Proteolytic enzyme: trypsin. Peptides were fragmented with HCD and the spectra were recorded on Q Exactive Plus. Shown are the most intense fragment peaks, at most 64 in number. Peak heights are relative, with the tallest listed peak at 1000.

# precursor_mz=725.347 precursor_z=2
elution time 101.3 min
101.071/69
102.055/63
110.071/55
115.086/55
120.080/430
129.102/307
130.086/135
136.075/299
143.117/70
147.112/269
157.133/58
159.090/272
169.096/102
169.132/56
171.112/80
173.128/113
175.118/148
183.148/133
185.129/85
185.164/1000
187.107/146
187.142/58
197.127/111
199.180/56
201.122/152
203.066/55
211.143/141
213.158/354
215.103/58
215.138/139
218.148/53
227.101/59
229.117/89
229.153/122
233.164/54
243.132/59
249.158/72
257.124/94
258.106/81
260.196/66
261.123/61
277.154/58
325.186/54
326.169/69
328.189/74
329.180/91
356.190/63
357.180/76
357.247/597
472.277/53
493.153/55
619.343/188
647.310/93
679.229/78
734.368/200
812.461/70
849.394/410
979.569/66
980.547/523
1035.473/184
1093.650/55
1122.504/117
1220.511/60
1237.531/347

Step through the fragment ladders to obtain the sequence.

The precursor at m/z 725.347 with charge 2+ has a neutral mass of 1448.679 Da.

The y series goes from the C-terminus, and its starting value is water plus a proton (19.018):
y1 147.112: +128.094 = K
y2 260.196: +113.084 = L/I
y3 357.247: +97.051 = P
y4 472.277: +115.030 = D
y5 619.343: +147.066 = F
y6 734.368: +115.025 = D
y7 849.394: +115.026 = perhaps D
y8 1035.473: +186.079 = W
y9 1122.504: +87.031 = S
y10 1237.531: +115.027 = perhaps D
From: last y ion; to: whole peptide (MH+); difference: 212.16 = a gap that fits L/I + V (order open)

b ions read from the N-terminal end; the starting point is a proton (1.007):
b2 213.158: +212.151 = a gap that fits L/I + V (order open)
b3 328.189: +115.031 = perhaps D

Sequence with mass gaps: (212.151 Da)(115.031 Da)SW(115.026 Da)DFDPLK. L stands for leucine or isoleucine, which have the same mass.

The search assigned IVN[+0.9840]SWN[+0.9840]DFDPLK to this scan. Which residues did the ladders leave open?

- IV: calculated 212.152, observed 212.151
- N[+0.9840]: calculated 115.027, observed 115.031
- N[+0.9840]: calculated 115.027, observed 115.026
The peptide's calculated mass is 1448.682 Da.

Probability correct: 99%
Peaks accounted for: 147.112 (y1); 260.196 (y2); 357.247 (y3); 472.277 (y4); 619.343 (y5); 734.368 (y6); 849.394 (y7); 1035.473 (y8); 1122.504 (y9); 1237.531 (y10); 213.158 (b2); 328.189 (b3); 129.102 (y1-H2O); 130.086 (y1-NH3); 1220.511 (y10-NH3); 185.164 (a2); 183.148 (int PL-CO); 187.107 (int VN[+0.9840]-CO); 203.066 (int N[+0.9840]S); 211.143 (int PL); 215.103 (int VN[+0.9840]); 326.169 (int DPL); 493.153 (int N[+0.9840]DFD); 120.080 (Imm-F); 159.090 (Imm-W)